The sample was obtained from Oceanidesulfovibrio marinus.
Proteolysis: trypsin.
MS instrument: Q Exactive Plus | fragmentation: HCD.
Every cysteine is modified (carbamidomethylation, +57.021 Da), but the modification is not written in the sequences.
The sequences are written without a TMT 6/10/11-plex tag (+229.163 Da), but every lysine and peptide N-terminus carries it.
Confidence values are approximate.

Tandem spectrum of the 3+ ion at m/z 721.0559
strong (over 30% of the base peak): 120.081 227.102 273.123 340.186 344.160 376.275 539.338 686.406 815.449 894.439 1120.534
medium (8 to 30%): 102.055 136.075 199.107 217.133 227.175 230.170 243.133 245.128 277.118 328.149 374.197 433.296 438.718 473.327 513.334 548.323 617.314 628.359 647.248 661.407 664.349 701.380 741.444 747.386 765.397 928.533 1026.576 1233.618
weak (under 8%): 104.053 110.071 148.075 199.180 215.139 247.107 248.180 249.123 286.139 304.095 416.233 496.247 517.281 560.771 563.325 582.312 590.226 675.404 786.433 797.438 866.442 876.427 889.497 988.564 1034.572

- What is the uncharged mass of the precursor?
  2160.146 Da, calculated as (m/z − 1.00728) × 3.

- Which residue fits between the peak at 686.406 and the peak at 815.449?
  That is a gap of 129.043, so it matches glutamate (E) (residue mass 129.043).

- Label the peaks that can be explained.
  376.275 = y1; 227.102 = int(EP); 894.439 = b6; 539.338 = y2; 686.406 = y3; 815.449 = y4; 1120.534 = b8; 120.081 = immonium F; 340.186 = int(PEL); 230.170 = cleaved tag; 199.107 = int(EP-CO); 664.349 = b4; 243.133 = int(EL); 928.533 = y5; 765.397 = b5; 136.075 = immonium Y; 277.118 = int(EF); 102.055 = immonium E; 1233.618 = b9; 227.175 = int(LL); 747.386 = b5-H2O; 328.149 = int(TEP); 866.442 = a6; 199.180 = int(LL-CO); 517.281 = b3; 876.427 = b6-H2O; 249.123 = int(TF); 215.139 = int(EL-CO); 797.438 = y4-H2O; 582.312 = int(PELLE); 416.233 = b2

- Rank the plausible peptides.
  GETFTEPELLEFYK
Confidence in the match: almost certain, 99%